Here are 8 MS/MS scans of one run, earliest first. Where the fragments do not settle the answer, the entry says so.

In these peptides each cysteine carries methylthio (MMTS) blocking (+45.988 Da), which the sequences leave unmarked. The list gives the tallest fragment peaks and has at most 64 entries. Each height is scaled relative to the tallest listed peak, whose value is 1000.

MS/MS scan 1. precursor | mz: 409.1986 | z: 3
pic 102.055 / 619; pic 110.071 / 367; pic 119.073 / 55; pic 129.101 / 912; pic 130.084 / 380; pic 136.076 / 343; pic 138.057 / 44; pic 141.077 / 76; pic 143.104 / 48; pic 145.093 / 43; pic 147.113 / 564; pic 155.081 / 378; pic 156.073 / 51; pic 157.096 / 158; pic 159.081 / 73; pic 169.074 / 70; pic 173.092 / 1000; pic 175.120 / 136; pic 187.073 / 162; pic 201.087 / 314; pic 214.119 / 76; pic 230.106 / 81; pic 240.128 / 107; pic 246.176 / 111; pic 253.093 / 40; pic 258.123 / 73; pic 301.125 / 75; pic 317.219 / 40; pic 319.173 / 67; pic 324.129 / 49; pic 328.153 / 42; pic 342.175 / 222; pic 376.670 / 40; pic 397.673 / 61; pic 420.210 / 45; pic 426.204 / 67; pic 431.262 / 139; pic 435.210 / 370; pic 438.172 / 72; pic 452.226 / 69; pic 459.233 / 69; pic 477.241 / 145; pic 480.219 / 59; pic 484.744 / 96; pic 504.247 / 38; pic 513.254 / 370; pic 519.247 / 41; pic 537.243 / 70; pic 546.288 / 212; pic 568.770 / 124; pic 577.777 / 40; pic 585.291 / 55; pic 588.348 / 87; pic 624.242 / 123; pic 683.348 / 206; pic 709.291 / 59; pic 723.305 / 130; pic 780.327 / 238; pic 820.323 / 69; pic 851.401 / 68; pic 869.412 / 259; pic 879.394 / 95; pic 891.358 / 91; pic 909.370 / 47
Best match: AEGVGEHN[Deamidated]NAVK (confidence 0.95)
Formula: C50H80N16O20
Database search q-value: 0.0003
Precursor neutral mass: 1224.574 Da
Fragment annotation:
m/z 102.06: imm(E)
m/z 110.07: imm(H)
m/z 129.10: y1-H2O+
m/z 130.08: y1-NH3+
m/z 147.11: y1+
m/z 157.10: int(GV)
m/z 173.09: a2+
m/z 187.07: int(EG)
m/z 201.09: b2+
m/z 214.12: int(GVG)
m/z 253.09: int(HN[Deamidated])
m/z 317.22: y3+
m/z 324.13: int(GEH)
m/z 342.18: y6++
m/z 426.20: y8-H2O++
m/z 431.26: y4+
m/z 435.21: y8++
m/z 438.17: int(HN[Deamidated]NA)
m/z 484.74: y9++
m/z 504.25: y10-H2O++
m/z 513.25: y10++
m/z 546.29: y5+
m/z 568.77: y11-H2O++
m/z 577.78: y11++
m/z 683.35: y6+
m/z 851.40: y8-H2O+
m/z 869.41: y8+
m/z 891.36: b9-H2O+
m/z 909.37: b9+

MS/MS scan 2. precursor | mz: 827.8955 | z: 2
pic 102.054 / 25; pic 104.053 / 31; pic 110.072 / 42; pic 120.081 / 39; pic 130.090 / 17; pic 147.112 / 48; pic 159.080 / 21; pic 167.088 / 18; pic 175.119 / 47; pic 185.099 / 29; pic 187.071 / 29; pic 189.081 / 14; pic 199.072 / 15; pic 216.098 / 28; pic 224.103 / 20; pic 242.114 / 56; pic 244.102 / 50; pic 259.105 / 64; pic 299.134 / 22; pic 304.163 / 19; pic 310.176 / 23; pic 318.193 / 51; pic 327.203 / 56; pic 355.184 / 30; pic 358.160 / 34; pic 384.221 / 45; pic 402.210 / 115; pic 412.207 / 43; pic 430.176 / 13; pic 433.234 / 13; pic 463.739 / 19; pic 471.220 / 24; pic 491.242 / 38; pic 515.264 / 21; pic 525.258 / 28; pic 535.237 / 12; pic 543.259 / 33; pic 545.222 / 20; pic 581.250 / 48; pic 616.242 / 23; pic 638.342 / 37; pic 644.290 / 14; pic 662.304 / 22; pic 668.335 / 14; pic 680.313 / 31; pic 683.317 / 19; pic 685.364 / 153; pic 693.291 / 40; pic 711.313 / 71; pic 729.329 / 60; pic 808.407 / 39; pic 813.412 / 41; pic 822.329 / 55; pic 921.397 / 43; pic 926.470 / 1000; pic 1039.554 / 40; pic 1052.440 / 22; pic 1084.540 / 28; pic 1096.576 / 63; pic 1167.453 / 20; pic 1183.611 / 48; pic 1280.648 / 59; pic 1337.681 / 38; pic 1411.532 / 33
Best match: GEMGPSGIP[Oxidation]GAP[Oxidation]GLP[Oxidation]GGR (confidence 0.75)
Precursor neutral mass: 1653.776 Da
Fragment annotation:
m/z 102.05: imm(E)
m/z 104.05: imm(M)
m/z 175.12: y1+
m/z 187.07: b2+
m/z 224.10: int(GPS-H2O)
m/z 242.11: int(GPS)
m/z 299.13: int(GPSG)
m/z 402.21: y4+
m/z 463.74: y10++
m/z 616.24: b7+
m/z 668.34: y7-NH3+
m/z 685.36: y7+
m/z 711.31: b8-H2O+
m/z 729.33: b8+
m/z 926.47: y10+
m/z 1039.55: y11+
m/z 1096.58: y12+
m/z 1183.61: y13+
m/z 1337.68: y15+

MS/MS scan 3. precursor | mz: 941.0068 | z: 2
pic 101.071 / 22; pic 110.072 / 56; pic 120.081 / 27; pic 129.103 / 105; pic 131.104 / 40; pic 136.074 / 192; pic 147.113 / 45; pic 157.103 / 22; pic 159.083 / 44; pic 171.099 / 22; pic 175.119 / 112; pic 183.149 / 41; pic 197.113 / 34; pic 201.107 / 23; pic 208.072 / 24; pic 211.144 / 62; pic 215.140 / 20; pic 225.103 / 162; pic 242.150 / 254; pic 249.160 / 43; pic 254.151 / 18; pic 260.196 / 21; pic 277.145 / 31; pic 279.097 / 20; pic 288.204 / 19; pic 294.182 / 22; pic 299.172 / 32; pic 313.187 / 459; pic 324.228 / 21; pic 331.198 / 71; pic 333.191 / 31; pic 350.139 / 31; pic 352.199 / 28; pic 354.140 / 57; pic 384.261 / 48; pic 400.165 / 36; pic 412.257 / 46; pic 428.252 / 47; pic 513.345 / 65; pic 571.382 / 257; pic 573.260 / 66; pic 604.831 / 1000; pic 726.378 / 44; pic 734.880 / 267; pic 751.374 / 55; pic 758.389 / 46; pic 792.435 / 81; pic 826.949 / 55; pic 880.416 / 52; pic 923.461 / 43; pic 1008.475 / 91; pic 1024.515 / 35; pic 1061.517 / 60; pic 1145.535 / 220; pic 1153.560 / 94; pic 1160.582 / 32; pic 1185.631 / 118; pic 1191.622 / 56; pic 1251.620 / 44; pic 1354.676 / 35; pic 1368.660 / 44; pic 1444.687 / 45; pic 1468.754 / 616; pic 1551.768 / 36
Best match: LQAVPLIHQEGNELYR with an M+1 precursor (confidence 0.99)
Formula: C84H134N24O25
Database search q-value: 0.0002
Precursor neutral mass: 1879.999 Da (M+1 peak)
Fragment annotation:
m/z 101.07: imm(Q)
m/z 110.07: imm(H)
m/z 136.07: imm(Y)
m/z 175.12: y1+
m/z 183.15: int(PL-CO)
m/z 211.14: int(PL)
m/z 242.15: b2+
m/z 299.17: int(QAV)
m/z 313.19: b3+
m/z 324.23: int(PLI)
m/z 384.26: a4+
m/z 412.26: b4+
m/z 734.88: y12++
m/z 751.37: y6+
m/z 880.42: y7+
m/z 1008.48: y8+
m/z 1145.54: y9+
m/z 1354.68: y11-NH3+
m/z 1468.75: y12+

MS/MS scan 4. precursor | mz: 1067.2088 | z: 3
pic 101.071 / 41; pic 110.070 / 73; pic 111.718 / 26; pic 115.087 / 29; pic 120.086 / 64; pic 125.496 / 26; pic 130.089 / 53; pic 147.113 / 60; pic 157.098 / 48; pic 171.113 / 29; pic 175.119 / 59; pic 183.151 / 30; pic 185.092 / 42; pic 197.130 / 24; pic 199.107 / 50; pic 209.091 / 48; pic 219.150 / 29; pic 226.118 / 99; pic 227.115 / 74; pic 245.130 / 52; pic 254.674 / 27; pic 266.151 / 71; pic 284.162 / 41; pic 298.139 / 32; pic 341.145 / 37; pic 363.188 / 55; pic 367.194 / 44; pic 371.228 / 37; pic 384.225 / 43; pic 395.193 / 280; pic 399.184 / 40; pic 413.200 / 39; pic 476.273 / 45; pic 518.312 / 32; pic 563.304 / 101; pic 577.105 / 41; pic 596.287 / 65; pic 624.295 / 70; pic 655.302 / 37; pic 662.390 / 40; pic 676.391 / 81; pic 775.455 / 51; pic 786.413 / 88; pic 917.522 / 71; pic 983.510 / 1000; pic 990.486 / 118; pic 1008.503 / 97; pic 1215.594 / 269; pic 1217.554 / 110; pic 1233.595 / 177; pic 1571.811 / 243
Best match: EPPASKPTEAPQPPAEPTQAEQAAVLSLSEK with an M+1 precursor (confidence 0.90)
Formula: C139H224N36O50
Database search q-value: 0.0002
Precursor neutral mass: 3198.605 Da (M+1 peak)
Fragment annotation:
m/z 101.07: imm(Q)
m/z 147.11: y1+
m/z 171.11: int(AV)
m/z 199.11: a2+
m/z 209.09: b2-H2O+
m/z 226.12: int(PQ)
m/z 266.15: int(PPA)
m/z 298.14: int(EAP)
m/z 363.19: y3+
m/z 371.23: int(AVLS)
m/z 384.23: int(PASK)
m/z 395.19: b4+
m/z 399.18: int(PTEA)
m/z 476.27: y4+
m/z 563.30: y5+
m/z 624.30: int(PTEAPQ)
m/z 655.30: int(PTQAEQ)
m/z 676.39: y6+
m/z 775.46: y7+
m/z 786.41: y15++
m/z 917.52: y9+
m/z 983.51: y19++
m/z 990.49: b10-H2O+
m/z 1008.50: b10+
m/z 1215.59: b12-H2O+
m/z 1571.81: y15+

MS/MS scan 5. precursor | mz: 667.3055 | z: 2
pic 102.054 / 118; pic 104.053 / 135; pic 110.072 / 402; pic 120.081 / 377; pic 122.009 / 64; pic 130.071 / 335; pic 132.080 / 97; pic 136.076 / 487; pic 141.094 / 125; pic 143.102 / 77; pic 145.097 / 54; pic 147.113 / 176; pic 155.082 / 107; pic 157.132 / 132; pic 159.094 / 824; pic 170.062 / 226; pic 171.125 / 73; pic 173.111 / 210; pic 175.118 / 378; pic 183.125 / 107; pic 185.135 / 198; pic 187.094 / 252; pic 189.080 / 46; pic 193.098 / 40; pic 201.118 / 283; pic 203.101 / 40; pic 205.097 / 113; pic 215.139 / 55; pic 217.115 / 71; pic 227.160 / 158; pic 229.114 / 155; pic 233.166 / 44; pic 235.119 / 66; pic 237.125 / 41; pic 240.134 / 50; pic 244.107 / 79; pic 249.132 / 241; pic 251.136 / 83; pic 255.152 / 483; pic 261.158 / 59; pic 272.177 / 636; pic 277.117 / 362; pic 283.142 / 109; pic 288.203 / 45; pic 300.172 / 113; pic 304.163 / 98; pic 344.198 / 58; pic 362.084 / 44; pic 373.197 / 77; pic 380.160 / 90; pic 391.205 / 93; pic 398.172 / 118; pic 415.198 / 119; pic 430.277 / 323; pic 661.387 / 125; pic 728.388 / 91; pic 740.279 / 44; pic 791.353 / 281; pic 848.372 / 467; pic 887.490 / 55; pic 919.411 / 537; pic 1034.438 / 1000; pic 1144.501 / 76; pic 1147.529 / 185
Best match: WLDAGPCDAALR (confidence 0.99)
Formula: C57H88N16O17S2
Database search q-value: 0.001
Precursor neutral mass: 1332.596 Da
Fragment annotation:
m/z 155.08: int(GP)
m/z 159.09: imm(W)
m/z 175.12: y1+
m/z 272.18: a2+
m/z 288.20: y2+
m/z 300.17: b2+
m/z 362.08: int(PCD)
m/z 415.20: b3+
m/z 430.28: y4+
m/z 791.35: y7+
m/z 848.37: y8+
m/z 919.41: y9+
m/z 1034.44: y10+
m/z 1147.53: y11+

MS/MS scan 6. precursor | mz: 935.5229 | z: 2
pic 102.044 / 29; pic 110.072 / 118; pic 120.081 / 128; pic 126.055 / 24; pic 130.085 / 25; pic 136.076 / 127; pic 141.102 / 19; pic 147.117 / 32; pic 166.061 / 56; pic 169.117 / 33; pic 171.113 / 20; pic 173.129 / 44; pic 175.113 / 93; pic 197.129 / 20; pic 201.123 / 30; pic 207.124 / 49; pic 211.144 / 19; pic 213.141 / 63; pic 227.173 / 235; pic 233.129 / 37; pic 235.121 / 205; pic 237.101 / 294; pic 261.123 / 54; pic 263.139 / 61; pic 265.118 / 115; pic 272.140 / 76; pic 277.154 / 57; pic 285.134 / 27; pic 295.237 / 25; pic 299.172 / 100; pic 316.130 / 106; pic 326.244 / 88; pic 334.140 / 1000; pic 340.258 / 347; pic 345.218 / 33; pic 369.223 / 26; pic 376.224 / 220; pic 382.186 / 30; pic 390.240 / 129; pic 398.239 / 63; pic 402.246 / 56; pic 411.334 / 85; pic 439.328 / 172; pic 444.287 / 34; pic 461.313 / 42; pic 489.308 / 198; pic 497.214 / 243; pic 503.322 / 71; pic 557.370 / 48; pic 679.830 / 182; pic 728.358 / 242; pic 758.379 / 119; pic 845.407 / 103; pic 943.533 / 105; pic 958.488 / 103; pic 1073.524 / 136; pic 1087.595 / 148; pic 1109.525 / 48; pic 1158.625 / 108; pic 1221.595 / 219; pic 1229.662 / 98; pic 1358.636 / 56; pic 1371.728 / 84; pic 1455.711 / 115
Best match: NLAVVAAAAGSPGLFSPVAR with an M+2 precursor (confidence 0.75)
Precursor neutral mass: 1869.031 Da (M+2 peak)
Fragment annotation:
m/z 120.08: imm(F)
m/z 299.17: b3+
m/z 345.22: y3+
m/z 398.24: b4+
m/z 943.53: y9+
m/z 1087.60: y11+
m/z 1158.63: y12+
m/z 1229.66: y13+
m/z 1371.73: y15+

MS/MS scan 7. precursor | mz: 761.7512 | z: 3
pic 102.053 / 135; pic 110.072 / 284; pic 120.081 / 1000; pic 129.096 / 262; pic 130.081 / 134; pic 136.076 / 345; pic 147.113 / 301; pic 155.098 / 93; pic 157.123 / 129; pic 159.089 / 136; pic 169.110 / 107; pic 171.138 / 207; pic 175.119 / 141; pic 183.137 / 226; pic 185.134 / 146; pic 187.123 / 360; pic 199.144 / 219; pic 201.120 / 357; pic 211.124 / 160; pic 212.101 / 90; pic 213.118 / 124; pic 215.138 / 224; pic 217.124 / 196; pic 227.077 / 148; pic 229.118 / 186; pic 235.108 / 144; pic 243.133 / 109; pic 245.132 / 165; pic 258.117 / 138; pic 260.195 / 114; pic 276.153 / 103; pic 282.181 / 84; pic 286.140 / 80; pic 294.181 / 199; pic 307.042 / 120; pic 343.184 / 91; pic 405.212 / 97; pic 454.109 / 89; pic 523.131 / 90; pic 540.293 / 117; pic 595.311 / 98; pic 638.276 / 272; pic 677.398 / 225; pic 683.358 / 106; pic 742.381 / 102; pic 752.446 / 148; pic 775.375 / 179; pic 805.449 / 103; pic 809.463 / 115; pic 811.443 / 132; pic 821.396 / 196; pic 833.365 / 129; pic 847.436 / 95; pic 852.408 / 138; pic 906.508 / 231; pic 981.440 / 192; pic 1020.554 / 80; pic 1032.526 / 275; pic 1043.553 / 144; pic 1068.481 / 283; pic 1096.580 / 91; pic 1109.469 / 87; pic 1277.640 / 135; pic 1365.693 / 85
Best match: VVGFHVLGPNAGEVTQGFAAAIK with an M+1 precursor (confidence 0.99)
Formula: C105H164N28O29
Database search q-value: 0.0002
Precursor neutral mass: 2282.232 Da (M+1 peak)
Fragment annotation:
m/z 102.05: imm(E)
m/z 110.07: imm(H)
m/z 120.08: imm(F)
m/z 147.11: y1+
m/z 199.14: b2+
m/z 260.20: y2+
m/z 286.14: int(GEV)
m/z 540.29: b5+
m/z 677.40: y7+
m/z 752.45: b7+
m/z 805.45: y8+
m/z 809.46: b8+
m/z 906.51: b9+
m/z 1020.55: b10+
m/z 1277.64: b13+

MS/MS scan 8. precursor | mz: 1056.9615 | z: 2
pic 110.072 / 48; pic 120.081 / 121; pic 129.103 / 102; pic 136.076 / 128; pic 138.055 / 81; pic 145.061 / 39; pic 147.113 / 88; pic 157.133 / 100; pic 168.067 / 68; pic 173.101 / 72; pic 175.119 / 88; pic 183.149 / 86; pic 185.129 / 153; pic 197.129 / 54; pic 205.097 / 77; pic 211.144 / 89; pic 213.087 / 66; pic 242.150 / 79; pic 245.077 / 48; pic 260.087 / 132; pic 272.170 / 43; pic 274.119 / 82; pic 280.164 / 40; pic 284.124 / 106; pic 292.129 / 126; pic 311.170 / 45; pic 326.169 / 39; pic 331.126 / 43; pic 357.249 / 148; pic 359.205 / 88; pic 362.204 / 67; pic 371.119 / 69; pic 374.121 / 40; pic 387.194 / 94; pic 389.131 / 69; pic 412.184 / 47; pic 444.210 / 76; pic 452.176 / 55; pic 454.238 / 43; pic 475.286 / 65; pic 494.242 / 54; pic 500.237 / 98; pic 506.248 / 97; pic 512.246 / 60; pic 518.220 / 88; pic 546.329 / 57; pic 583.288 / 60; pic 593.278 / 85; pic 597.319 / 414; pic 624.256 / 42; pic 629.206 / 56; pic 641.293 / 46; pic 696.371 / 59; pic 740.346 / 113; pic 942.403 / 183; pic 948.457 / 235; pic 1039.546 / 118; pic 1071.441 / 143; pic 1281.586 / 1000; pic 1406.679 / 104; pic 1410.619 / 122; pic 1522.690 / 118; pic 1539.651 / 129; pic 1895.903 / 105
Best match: LASGDEEEPLESDFSCPIK with an M+1 precursor (confidence 0.99)
Formula: C89H138N20O35S2
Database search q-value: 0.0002
Precursor neutral mass: 2111.908 Da (M+1 peak)
Fragment annotation:
m/z 120.08: imm(F)
m/z 129.10: y1-H2O+
m/z 147.11: y1+
m/z 157.13: a2+
m/z 185.13: b2+
m/z 260.09: int(SGD)
m/z 311.17: b4-H2O+
m/z 331.13: int(ASGD)
m/z 357.25: y3+
m/z 374.12: int(DEE)
m/z 389.13: int(SGDE)
m/z 444.21: b5+
m/z 506.25: y4+
m/z 593.28: y5+
m/z 641.29: y11++
m/z 740.35: y6+
m/z 942.40: y8+
m/z 1071.44: y9+
m/z 1281.59: y11+
m/z 1410.62: y12+
m/z 1539.65: y13+

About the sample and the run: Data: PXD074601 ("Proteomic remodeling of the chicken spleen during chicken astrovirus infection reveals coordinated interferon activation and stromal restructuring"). This one is from Gallus gallus. The sample: strain: specific-pathogen-free White Leghorn; material: spleen; time: 4 days post-infection. Proteins were subjected to digestion with trypsin. Recorded on Q Exactive.